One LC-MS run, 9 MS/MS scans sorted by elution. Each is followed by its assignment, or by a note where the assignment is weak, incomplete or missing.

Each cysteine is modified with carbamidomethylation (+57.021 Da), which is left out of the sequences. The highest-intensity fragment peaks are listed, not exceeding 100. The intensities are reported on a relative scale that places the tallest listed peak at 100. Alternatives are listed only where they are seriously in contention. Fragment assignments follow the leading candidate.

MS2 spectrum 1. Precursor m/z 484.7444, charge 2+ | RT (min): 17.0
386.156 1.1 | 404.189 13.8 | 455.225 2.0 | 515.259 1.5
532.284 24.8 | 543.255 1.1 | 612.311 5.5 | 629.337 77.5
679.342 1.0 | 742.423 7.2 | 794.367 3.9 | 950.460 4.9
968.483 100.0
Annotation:
404.189	y3
532.284	y4
629.337	y5
742.423	y6
679.342	b6
794.367	b7
515.259	y4-17
612.311	y5-17
968.483	precursor
455.225	int(PKND)
Call: ED(-h2o)LPKNDR
ID confidence: 45%
Not ruled out: E(-h2o)DLPKNDR (40%)
Same sequence; the site is what is uncertain.

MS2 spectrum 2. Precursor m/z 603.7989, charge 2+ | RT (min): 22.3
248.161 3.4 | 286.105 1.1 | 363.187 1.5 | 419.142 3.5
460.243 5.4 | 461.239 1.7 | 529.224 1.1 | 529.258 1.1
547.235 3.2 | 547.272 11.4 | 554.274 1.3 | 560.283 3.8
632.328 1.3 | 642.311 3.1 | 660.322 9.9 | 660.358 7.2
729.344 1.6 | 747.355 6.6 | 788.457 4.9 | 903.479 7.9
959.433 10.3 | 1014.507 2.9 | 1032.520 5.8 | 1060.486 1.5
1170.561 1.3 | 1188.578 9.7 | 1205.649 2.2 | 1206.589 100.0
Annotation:
248.161	y2
363.187	y3
460.243	y4
547.272	y5
660.358	y6
788.457	y7
903.479	y8
1032.520	y9
560.283	y10(2+)
419.142	b4
547.235	b5
660.322	b6
747.355	b7
959.433	b9
1060.486	b10
529.258	y5-18
1014.507	y9-18
286.105	b3-18
529.224	b5-18
642.311	b6-18
729.344	b7-18
632.328	a6
1206.589	precursor
Call: SSEDKISPDTK
ID confidence: 99%
Backbone bonds with an ion: 10 of 10
Cleavage: one end was not made by the enzyme

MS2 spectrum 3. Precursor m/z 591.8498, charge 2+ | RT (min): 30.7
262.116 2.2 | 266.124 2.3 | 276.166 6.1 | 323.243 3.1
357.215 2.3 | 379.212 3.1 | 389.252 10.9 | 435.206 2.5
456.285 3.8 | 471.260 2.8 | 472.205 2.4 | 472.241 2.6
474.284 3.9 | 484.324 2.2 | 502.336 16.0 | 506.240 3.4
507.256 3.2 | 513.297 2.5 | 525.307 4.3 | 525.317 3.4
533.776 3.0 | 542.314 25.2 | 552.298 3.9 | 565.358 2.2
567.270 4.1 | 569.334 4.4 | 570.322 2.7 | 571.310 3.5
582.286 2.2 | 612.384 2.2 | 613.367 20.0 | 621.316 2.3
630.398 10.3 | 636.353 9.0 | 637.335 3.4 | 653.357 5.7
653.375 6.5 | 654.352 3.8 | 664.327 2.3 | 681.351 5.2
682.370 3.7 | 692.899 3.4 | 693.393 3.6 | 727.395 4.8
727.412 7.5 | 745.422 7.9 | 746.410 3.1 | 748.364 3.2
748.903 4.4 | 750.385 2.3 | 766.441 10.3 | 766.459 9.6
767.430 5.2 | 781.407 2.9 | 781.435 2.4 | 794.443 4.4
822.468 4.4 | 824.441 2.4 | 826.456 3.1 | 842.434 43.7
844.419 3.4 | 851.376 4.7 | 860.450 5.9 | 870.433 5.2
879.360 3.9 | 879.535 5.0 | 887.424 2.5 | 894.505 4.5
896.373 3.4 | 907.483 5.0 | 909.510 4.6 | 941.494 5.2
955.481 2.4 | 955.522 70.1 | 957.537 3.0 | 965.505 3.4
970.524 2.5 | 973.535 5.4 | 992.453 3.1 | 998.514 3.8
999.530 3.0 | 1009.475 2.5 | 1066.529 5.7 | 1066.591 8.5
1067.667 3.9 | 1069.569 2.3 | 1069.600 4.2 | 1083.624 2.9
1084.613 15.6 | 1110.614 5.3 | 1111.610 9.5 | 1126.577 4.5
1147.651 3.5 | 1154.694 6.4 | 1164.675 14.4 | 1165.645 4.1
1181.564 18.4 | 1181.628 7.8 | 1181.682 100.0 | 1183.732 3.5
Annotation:
276.166	y2
389.252	y3
502.336	y4
630.398	y5
727.412	y6
842.434	y7
955.522	y8
1083.624	y9
542.314	y9(2+)
456.285	b4
681.351	b6
794.443	b7
484.324	y4-18
612.384	y5-18
613.367	y5-17
824.441	y7-18
1066.591	y9-17
323.243	b3-18
664.327	b6-17
357.215	int(KID)
Call: VKIDN(-nh3)QIITR
ID confidence: 70%
Not ruled out: VKIDNQ(-nh3)IITR (5%)
Same sequence; the site is what is uncertain.

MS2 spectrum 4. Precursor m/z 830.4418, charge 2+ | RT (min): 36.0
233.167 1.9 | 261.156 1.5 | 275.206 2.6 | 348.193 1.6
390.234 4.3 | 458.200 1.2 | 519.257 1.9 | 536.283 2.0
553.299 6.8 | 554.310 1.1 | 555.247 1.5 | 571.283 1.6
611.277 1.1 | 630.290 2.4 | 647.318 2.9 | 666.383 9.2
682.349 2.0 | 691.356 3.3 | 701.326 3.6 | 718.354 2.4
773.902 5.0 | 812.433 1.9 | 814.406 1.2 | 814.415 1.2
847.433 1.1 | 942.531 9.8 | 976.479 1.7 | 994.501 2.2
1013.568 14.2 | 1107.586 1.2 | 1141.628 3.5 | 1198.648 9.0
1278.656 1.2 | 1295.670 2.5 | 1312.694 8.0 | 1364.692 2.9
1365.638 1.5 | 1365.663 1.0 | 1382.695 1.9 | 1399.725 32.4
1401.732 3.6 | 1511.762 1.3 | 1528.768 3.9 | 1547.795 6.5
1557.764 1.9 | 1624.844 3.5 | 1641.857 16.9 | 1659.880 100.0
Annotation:
275.206	y2
390.234	y3
553.299	y4
666.383	y5
942.531	y7
1013.568	y8
1141.628	y9
1198.648	y10
1312.694	y11
1399.725	y12
773.902	y13(2+)
348.193	b3
519.257	b5
647.318	b6
718.354	b7
994.501	b9
1107.586	b10
1295.670	y11-17
1382.695	y12-17
691.356	y12-18(2+)
630.290	b6-17
701.326	b7-17
814.406	b8-17
233.167	a2
1659.880	precursor
555.247	int(YLYD)
Call: LFSNGQAIYLYDKK
ID confidence: 99%
Backbone bonds with an ion: 11 of 13
Cleavage: one end was not made by the enzyme

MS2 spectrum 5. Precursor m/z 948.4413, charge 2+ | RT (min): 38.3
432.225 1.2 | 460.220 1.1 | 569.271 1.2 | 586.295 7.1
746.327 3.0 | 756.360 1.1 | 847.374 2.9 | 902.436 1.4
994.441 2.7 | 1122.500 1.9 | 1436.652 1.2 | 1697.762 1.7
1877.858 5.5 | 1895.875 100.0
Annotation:
432.225	y4
586.295	y6
746.327	y7
847.374	y8
994.441	y9
1122.500	y10
1436.652	y14
1697.762	y16
460.220	b4
902.436	b9
569.271	y6-17
1895.875	precursor
Call: PTNFGSGLQFTCPGNGNK
ID confidence: 75%
Not ruled out: PTNFGSGIQFTCPGNGNK (15%)
Mass alone cannot separate the I and L versions.

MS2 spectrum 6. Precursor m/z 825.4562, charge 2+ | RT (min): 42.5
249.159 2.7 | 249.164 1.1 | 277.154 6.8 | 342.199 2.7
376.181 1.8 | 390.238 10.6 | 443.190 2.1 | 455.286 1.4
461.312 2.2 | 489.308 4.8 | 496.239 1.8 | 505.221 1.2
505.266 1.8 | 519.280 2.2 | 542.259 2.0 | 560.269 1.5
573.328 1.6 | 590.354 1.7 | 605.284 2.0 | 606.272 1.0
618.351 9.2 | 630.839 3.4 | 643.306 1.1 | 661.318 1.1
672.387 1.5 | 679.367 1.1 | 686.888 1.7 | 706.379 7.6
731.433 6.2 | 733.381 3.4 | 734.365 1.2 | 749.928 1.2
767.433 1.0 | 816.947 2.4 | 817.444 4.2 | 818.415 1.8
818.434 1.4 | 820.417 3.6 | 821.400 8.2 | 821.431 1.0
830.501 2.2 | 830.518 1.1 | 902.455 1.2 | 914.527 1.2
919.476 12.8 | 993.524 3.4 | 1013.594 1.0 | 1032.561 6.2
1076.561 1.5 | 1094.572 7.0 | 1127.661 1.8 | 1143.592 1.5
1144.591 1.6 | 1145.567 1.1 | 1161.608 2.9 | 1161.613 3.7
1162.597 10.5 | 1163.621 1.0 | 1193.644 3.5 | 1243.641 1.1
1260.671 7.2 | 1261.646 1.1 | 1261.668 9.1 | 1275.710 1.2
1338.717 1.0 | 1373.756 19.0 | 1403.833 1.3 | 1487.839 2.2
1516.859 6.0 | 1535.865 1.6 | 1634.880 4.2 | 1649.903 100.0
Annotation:
1032.561	y9
573.328	y10(2+)
1260.671	y11
630.839	y11(2+)
1373.756	y12
277.154	b2
390.238	b3
505.266	b4
618.351	b5
1243.641	y11-17
249.159	a2
590.354	a5
816.947	precursor-17(2+)
1649.903	precursor
817.444	precursor-17(2+)+i
1261.668	y11+i
Call: LYIN(deam)IGAGYYVFKK
ID confidence: 45%

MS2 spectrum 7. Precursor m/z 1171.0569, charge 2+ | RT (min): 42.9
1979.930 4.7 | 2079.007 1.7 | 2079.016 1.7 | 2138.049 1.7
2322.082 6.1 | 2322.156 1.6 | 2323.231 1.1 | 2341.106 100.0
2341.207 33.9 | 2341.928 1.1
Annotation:
1979.930	y18
2079.007	y19
Call: VYVPTSLNNNACGYGSIQ(deam)NIR
ID confidence: 15%
Not ruled out: VYVPTSLNNNACGYGSIQN(deam)IR (10%); VYVPTSLNNN(deam)ACGYGSIQNIR (10%); VYVPTSLNN(deam)NACGYGSIQNIR (10%)
Same sequence; the site is what is uncertain.

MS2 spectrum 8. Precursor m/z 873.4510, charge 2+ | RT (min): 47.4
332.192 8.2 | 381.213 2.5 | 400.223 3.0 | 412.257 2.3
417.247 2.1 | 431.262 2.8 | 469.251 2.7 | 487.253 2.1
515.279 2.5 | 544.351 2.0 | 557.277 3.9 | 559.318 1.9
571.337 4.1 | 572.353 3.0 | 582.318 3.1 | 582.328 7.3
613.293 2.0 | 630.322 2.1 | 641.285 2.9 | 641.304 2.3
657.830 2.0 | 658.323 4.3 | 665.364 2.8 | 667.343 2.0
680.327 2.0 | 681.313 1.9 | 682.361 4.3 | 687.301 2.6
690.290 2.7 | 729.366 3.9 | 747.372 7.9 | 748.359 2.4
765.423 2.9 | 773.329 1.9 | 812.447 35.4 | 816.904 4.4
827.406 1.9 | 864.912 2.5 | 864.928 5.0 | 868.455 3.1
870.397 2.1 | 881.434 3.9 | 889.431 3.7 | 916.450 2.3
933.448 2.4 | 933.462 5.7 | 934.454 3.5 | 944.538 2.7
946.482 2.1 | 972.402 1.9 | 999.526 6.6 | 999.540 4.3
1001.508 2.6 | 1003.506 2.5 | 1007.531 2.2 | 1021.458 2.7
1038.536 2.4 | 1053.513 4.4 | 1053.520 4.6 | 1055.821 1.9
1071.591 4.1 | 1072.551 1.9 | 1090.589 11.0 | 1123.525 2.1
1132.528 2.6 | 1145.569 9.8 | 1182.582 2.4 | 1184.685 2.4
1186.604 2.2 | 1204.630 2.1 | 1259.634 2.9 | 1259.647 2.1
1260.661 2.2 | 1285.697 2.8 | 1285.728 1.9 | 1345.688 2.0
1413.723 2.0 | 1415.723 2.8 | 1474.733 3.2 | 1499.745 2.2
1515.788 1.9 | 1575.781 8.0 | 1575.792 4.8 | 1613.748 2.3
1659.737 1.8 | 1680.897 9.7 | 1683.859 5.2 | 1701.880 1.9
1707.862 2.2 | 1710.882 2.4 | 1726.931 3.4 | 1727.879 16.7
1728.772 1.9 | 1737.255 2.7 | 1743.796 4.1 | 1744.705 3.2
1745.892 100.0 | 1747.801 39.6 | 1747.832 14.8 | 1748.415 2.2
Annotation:
332.192	y3
431.262	y4
544.351	y5
999.526	y9
1259.647	y11
630.322	y11(2+)
1474.733	y14
1575.781	y15
816.904	y16(2+)
400.223	b5
487.253	b6
747.372	b8
933.448	b9
582.328	b7-18
729.366	b8-18
864.928	precursor-17(2+)
1745.892	precursor
1260.661	y11+i
Call: LGTGASLM(ox)WPGN(deam)IVQGK
ID confidence: 85%
Backbone bonds with an ion: 10 of 16

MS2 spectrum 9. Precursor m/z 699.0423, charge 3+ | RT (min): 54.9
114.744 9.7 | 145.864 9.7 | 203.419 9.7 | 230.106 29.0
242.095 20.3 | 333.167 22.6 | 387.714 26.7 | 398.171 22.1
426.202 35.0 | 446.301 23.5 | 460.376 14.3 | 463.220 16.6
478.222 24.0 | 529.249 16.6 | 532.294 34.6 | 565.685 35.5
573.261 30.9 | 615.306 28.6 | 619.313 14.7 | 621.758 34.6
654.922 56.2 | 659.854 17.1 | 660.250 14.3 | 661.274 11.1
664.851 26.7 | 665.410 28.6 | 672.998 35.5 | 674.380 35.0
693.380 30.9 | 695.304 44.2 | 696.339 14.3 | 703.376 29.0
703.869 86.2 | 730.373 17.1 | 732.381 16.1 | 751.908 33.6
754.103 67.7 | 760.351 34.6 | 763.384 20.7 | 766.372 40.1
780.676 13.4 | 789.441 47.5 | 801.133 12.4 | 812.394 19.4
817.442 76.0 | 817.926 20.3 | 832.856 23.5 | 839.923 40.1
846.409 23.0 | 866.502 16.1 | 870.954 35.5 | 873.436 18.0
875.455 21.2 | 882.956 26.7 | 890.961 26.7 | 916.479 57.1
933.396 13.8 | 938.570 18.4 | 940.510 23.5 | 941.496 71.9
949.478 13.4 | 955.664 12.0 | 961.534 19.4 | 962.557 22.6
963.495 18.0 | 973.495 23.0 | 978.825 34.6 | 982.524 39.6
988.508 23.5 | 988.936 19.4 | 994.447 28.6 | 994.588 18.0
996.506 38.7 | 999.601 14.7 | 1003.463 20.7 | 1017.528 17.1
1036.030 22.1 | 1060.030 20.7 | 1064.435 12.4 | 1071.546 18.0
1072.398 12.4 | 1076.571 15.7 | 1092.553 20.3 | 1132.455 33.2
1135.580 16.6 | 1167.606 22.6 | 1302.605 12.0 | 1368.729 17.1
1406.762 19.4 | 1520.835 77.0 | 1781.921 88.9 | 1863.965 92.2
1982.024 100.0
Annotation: no assignments
Call: not identified

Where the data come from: Sample source (organism): Chryseobacterium nematophagum. Experimental condition: material: culture supernatant (secreted proteins); genotype: wild type; time: overnight culture; extract: TCA precipitation. Protease: trypsin. The spectra were recorded on timsTOF HT.